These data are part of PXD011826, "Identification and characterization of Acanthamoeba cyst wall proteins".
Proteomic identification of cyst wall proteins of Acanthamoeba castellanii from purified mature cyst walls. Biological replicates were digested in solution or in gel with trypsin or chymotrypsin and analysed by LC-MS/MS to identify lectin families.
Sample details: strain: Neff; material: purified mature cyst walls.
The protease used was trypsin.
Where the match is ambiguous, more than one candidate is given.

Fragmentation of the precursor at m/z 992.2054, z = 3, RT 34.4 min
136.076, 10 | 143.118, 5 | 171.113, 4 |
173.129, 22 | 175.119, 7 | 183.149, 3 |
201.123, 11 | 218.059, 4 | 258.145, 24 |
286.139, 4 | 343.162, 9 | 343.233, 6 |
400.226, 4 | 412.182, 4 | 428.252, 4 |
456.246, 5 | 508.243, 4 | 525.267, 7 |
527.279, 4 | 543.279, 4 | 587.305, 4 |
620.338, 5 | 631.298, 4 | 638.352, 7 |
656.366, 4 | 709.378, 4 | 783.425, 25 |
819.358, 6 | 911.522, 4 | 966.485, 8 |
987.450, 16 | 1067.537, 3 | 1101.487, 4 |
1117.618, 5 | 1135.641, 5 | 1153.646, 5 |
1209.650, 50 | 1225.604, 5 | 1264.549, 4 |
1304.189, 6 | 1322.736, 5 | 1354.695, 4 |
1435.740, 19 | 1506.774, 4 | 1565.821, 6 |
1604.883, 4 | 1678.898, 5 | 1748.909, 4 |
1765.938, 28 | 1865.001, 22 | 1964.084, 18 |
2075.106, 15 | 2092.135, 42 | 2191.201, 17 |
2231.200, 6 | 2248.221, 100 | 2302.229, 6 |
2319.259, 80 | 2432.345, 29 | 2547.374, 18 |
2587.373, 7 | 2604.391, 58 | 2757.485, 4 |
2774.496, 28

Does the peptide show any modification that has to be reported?
No, none to report.

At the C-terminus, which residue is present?
Arginine, symbol R.

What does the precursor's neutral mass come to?
It comes to 2973.594 Da, via (m/z − 1.00728) × 3.

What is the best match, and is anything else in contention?
SIGLGDLAGVQVVSLENLPSNKPVFQHR, secure

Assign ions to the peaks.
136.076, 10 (unassigned) | 143.118, 5 (int(IG-CO)) | 171.113, 4 (int(IG)) |
173.129, 22 (a2) | 175.119, 7 (y1) | 183.149, 3 (unassigned) |
201.123, 11 (b2) | 218.059, 4 (unassigned) | 258.145, 24 (b3) |
286.139, 4 (int(LGD)) | 343.162, 9 (int(GLGD)) | 343.233, 6 (unassigned) |
400.226, 4 (unassigned) | 412.182, 4 (unassigned) | 428.252, 4 (b5) |
456.246, 5 (unassigned) | 508.243, 4 (unassigned) | 525.267, 7 (b6-H2O) |
527.279, 4 (unassigned) | 543.279, 4 (b6) | 587.305, 4 (y4) |
620.338, 5 (unassigned) | 631.298, 4 (unassigned) | 638.352, 7 (b7-H2O) |
656.366, 4 (b7) | 709.378, 4 (unassigned) | 783.425, 25 (y6) |
819.358, 6 (unassigned) | 911.522, 4 (y7) | 966.485, 8 (unassigned) |
987.450, 16 (unassigned) | 1067.537, 3 (unassigned) | 1101.487, 4 (unassigned) |
1117.618, 5 (unassigned) | 1135.641, 5 (unassigned) | 1153.646, 5 (unassigned) |
1209.650, 50 (y10) | 1225.604, 5 (unassigned) | 1264.549, 4 (unassigned) |
1304.189, 6 (unassigned) | 1322.736, 5 (y11) | 1354.695, 4 (unassigned) |
1435.740, 19 (unassigned) | 1506.774, 4 (unassigned) | 1565.821, 6 (y13) |
1604.883, 4 (unassigned) | 1678.898, 5 (y14) | 1748.909, 4 (unassigned) |
1765.938, 28 (unassigned) | 1865.001, 22 (y16) | 1964.084, 18 (y17) |
2075.106, 15 (y18-NH3) | 2092.135, 42 (y18) | 2191.201, 17 (y19) |
2231.200, 6 (y20-NH3) | 2248.221, 100 (y20) | 2302.229, 6 (y21-NH3) |
2319.259, 80 (y21) | 2432.345, 29 (y22) | 2547.374, 18 (y23) |
2587.373, 7 (y24-NH3) | 2604.391, 58 (y24) | 2757.485, 4 (y26-NH3) |
2774.496, 28 (y26)
Looks chimeric with: GC(cam)YPIATNVGVLYADASGC(cam)YPNEAGVYNPAGMAC(cam)PAGR, charge 4, m/z 991.69; its peaks: b2 218.059, y6 631.298, y8 819.358, y10 987.450, y11 1101.487, y12 1264.549